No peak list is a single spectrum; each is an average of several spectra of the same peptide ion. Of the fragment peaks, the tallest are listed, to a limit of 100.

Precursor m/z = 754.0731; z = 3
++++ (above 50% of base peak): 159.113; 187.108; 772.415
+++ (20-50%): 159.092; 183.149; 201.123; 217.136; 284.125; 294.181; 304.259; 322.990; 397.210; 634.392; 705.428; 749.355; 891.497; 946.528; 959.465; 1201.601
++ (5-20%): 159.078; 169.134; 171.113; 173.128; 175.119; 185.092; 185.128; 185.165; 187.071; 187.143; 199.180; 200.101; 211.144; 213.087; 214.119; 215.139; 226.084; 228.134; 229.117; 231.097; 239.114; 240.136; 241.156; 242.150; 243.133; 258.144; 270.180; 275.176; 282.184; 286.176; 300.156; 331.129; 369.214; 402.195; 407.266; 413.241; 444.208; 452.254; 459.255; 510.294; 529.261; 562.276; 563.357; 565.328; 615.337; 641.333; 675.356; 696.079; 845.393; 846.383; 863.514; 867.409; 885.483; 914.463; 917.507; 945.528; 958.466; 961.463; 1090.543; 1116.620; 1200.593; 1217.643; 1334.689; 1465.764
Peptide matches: {"SVVPDAIIMIDNTWAAGVLFK": "99%"}
Formula: C105H166N24O29S | Monoisotopic mass: 2259.1973 Da | Explained intensity: 38% | Backbone bonds with an ion: 10 of 20 | Protein: Cystathionine beta-lyase MetC (metC, P06721) | Residues whose order the peaks leave open: S1-V2, P4-I8, I10-T13, G17-V18, F20-K21
Assigned peaks: immonium W (159.092), a(2) (159.113), b(2) (187.108), internal AAG (200.101), internal AGV (228.134), internal GVL (270.180), y(5)++ (282.184), internal PDA (284.125), b(3) (286.176), y(2) (294.181), internal DAI (300.156), internal DNT (331.129), internal PDAI (397.210), y(3) (407.266), internal DAII (413.241), internal IDNT (444.208), internal PDAII (510.294), y(5) (563.357), y(6) (634.392), internal PDAIIM (641.333), y(7) (705.428), y(8) (891.497), y(12) (1334.689), y(13) (1465.764)

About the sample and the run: Material from Escherichia coli was analysed. Fragment ions were generated by HCD.